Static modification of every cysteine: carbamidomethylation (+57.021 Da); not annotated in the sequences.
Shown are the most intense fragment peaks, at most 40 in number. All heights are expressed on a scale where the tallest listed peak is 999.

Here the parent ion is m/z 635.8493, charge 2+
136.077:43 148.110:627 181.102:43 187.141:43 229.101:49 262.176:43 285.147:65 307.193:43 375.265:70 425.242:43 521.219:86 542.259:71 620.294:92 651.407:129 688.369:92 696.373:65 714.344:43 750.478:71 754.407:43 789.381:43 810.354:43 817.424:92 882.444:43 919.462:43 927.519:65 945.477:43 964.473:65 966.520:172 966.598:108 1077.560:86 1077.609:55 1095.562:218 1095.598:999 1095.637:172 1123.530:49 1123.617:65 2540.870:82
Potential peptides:
1) [+28.0313]-FESEVYILSK[+28.0313] (0.90)
Elemental formula: C61H95N11O18
Monoisotopic mass: 1269.6857 Da
Mass error: -1.3 ppm
Backbone bonds with an ion: 5 of 9
Stretches of unproven order: E2-E4, Y6-I7, S9-K10
Annotated peaks: imm. Y (136.08), a1 (148.11), y2 (262.18), y3 (375.27), b4 (521.22), b5 (620.29), y5 (651.41), y6 (750.48), y9 (1095.60)

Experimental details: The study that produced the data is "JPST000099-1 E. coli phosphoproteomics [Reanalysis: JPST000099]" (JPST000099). The specimen is from Escherichia coli. Conditions of this sample: extract: phosphopeptide enrichment. Peptides were produced with trypsin as the protease. MS used: TripleTOF 5600.